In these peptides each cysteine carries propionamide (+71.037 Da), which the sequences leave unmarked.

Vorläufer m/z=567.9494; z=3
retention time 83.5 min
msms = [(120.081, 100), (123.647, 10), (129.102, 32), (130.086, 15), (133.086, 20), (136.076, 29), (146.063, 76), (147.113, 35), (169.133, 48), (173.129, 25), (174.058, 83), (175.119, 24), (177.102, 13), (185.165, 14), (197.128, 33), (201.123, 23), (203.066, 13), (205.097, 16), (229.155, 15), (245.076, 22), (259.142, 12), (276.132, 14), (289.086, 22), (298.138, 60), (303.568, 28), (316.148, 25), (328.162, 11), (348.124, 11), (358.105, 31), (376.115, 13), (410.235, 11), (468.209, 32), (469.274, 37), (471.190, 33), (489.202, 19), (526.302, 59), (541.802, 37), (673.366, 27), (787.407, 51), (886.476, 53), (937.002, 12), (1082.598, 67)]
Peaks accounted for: {"147.113": "y1", "469.274": "y5", "526.302": "y6", "673.366": "y7", "787.407": "y8", "886.476": "y9", "1082.598": "y11", "541.802": "y11^2+", "174.058": "b1", "289.086": "b2", "376.115": "b3", "489.202": "b4", "129.102": "y1-18", "130.086": "y1-17", "201.123": "y2-17", "358.105": "b3-18", "471.190": "b4-18", "146.063": "a1", "348.124": "a3", "169.133": "internal PV-28", "177.102": "internal FG-28", "197.128": "internal PV", "203.066": "internal DS", "205.097": "internal FG", "298.138": "internal DSL-18", "316.148": "internal DSL", "120.081": "imm. F"}
Ranked matches: {"(+42.01)-MDSLMPVVNFGPGPAK": "confident"}
Elemental formula: C76H120N18O22S2
Monoisotopic mass: 1700.8266 Da
Explained intensity: 79%
Cleavages seen: 11 of 15
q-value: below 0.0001
Protein's organism: Bos taurus
Precursor neutral mass: 1700.826 Da

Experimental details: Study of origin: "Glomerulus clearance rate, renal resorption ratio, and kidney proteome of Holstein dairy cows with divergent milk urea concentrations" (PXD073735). The biological material was derived from Bos taurus. Conditions of this sample: strain: German Holstein; material: kidney cortex and medulla; medium: total mixed ration, 15% crude protein. Protease used: trypsin. Run on Q Exactive HF.